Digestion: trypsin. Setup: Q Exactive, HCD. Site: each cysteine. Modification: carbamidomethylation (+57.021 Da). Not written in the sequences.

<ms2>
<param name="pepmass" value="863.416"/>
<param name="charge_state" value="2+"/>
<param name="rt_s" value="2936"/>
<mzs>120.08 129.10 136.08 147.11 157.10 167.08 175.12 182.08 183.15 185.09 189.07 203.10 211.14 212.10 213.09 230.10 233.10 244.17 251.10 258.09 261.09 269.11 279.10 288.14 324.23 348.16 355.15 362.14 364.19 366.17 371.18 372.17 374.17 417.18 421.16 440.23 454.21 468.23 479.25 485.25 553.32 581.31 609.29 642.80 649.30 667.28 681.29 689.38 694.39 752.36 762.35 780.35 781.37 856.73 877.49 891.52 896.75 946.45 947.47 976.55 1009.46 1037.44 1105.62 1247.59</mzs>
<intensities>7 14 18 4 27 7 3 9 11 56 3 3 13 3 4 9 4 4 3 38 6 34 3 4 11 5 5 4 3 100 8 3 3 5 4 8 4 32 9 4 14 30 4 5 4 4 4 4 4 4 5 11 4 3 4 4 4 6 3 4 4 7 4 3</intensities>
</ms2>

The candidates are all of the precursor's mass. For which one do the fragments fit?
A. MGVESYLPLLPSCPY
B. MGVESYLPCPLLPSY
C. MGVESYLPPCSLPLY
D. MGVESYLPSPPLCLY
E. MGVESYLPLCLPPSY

B, sequence MGVESYLPCPLLPSY.

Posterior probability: 0.99
Peak annotations: y3+ (366.17) | y2+ (269.11) | LPCP internal (468.23) | PCPLL internal (581.31) | immonium Y (136.08) | b7+ (780.35) | PLL internal (324.23) | y4+ (479.25) | y1+ (182.08) | LPC internal (371.18) | b9+ (1037.44) | y3-H2O+ (348.16) | PCP internal (355.15) | b7-H2O+ (762.35) | b4+ (417.18) | y6+ (689.38) | a7+ (752.36) | b3+ (288.14) | b6+ (667.28) | SYL internal (364.19) | b2+ (189.07) | b11+ (1247.59) | y2-H2O+ (251.10)